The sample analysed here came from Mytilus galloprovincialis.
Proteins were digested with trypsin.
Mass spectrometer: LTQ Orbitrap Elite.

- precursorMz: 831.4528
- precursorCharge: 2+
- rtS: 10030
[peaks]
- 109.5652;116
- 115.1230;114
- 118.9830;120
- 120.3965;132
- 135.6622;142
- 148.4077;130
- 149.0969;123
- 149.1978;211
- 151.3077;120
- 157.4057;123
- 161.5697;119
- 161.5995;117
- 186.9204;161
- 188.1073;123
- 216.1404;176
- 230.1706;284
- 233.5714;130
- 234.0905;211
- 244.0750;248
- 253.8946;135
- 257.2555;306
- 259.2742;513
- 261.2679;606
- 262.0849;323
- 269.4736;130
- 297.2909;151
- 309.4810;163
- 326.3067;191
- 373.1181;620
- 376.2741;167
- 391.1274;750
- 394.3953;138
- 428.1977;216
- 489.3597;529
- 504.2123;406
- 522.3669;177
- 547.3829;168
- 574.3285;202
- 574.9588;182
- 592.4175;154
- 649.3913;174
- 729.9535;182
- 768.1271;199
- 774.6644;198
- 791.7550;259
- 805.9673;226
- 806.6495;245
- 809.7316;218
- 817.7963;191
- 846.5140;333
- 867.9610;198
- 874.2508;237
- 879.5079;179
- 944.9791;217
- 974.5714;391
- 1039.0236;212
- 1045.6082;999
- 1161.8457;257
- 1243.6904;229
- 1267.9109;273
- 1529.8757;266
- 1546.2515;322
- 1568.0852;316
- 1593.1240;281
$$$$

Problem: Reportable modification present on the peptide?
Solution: Yes. Present: carbamidomethylation on C1 and a TMT 6/10/11-plex tag on K12.

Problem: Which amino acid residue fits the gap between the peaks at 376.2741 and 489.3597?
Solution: A difference of 113.0856 is observed; it matches leucine or isoleucine (L/I), residue mass 113.0841.

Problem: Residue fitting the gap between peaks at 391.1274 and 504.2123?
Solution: It works out to 113.0849, which fits leucine or isoleucine (L/I) (residue mass 113.0841).

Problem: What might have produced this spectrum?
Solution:
- C[+57.0215]TELIAQLEDLK[+229.1629] (prob. 99%)

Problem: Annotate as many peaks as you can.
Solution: 230.1706 (cleaved tag); 234.0905 (a2); 244.0750 (b2-H2O); 262.0849 (b2); 373.1181 (b3-H2O); 376.2741 (y1); 391.1274 (b3); 489.3597 (y2); 504.2123 (b4); 846.5140 (y5); 974.5714 (y6); 1045.6082 (y7)

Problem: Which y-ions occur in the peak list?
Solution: y1, y2, y5, y6 and y7.